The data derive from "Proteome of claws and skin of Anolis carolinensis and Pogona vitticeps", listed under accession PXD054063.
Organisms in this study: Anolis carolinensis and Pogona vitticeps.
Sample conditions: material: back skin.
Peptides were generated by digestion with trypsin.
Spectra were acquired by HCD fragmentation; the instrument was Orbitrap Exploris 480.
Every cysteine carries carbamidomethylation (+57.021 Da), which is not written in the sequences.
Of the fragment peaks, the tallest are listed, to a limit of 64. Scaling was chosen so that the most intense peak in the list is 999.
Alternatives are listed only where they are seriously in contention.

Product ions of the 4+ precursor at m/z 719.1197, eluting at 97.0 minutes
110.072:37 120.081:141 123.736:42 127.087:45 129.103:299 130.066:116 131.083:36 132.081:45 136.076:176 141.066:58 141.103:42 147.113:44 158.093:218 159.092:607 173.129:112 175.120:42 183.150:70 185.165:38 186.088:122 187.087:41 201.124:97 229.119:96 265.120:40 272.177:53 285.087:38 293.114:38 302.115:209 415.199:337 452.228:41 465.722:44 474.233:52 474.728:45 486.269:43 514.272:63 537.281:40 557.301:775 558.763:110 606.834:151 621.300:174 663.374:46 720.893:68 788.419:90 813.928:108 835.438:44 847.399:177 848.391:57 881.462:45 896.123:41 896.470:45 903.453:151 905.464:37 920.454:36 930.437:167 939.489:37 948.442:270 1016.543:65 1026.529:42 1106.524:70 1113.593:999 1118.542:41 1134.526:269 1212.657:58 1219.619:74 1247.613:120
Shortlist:
1. TRSEFPETWIWDLVPIDEEGKAVR [almost certain, 99%]
Modified residues: none
Formula: C131H197N33O40
Theoretical neutral mass: 2872.4396 Da
Mass error: +3.5 ppm
Bonds covered: 14 of 23
Protein: Alpha-2-macroglobulin-like protein 1 isoform X1 (LOC110077995, A0ABM5FQT5)
Organism: Pogona vitticeps
Neutral mass: 2872.450 Da
Residues whose order the peaks leave open: T1-E4, P6-E7, E18-V23
What each peak is:
110.072 37 none
120.081 141 Imm-F
123.736 42 none
127.087 45 none
129.103 299 none
130.066 116 none
131.083 36 none
132.081 45 none
136.076 176 none
141.066 58 none
141.103 42 none
147.113 44 none
158.093 218 y1-NH3
159.092 607 Imm-W
173.129 112 none
175.120 42 y1
183.150 70 none
185.165 38 none
186.088 122 none
187.087 41 none
201.124 97 int(DL-CO)
229.119 96 int(DL)
265.120 40 none
272.177 53 none
285.087 38 none
293.114 38 none
302.115 209 int(WD)
415.199 337 b7-H2O²⁺
452.228 41 y8²⁺
465.722 44 b8-H2O²⁺
474.233 52 b4
474.728 45 b8²⁺
486.269 43 none
514.272 63 none
537.281 40 none
557.301 775 y10²⁺
558.763 110 b9-H2O²⁺
606.834 151 y11²⁺
621.300 174 b5
663.374 46 y12²⁺
720.893 68 y13²⁺
788.419 90 y7
813.928 108 y14²⁺
835.438 44 none
847.399 177 b7
848.391 57 none
881.462 45 none
896.123 41 none
896.470 45 none
903.453 151 y8
905.464 37 none
920.454 36 b15-H2O²⁺
930.437 167 b8-H2O
939.489 37 none
948.442 270 b8
1016.543 65 y9
1026.529 42 none
1106.524 70 a9
1113.593 999 y10
1118.542 41 none
1134.526 269 b9
1212.657 58 y11
1219.619 74 a10
1247.613 120 b10